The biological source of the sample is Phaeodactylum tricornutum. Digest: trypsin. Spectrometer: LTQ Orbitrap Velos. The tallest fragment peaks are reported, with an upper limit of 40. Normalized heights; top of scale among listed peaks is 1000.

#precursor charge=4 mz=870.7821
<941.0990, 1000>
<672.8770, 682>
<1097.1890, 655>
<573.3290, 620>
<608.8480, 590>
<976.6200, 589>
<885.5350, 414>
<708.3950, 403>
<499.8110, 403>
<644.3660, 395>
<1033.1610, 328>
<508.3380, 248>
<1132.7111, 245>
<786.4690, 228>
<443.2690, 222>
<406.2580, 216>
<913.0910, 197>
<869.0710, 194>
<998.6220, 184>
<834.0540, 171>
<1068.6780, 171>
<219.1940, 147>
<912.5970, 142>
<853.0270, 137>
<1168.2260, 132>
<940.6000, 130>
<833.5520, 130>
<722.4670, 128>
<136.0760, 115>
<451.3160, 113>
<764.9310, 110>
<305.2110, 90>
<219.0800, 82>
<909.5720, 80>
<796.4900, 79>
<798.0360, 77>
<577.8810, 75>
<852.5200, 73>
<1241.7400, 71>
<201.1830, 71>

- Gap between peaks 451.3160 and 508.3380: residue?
  The peaks are 57.0220 apart, matching glycine (G) with residue mass 57.0215.

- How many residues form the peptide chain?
  Length: 27 residues.

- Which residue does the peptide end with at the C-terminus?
  Lysine, symbol K.

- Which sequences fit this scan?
  [iTRAQ8plex]-TPSPVVLM[Oxidation]AAGALAGSAATLLLK[iTRAQ8plex]TLGK[iTRAQ8plex] (almost certain, 99%)

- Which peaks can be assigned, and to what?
  - int(M[Oxidation]A), 219.0800
- intact tag, 305.2110
- b1, 406.2580
- y1, 451.3160
- y2, 508.3380
- y5++, 577.8810
- y4, 722.4670
- b5, 786.4690
- y9++, 798.0360
- y10++, 833.5520
- y10++ 13C, 834.0540
- y11++, 869.0710
- b6, 885.5350
- y12++, 912.5970
- y12++ 13C, 913.0910
- y13++, 941.0990
- y14++, 976.6200
- b7, 998.6220
- y15++, 1033.1610
- y16++, 1068.6780
- y17++, 1097.1890
- y18++, 1132.7111
- y19++, 1168.2260
- y20++, 1241.7400

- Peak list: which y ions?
  y1, y2, y4, y5, y9, y10, y11, y12, y13, y14, y15, y16, y17, y18, y19 and y20.

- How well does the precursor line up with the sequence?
  Against the calculated m/z of 870.7805, the error is +1.8 ppm.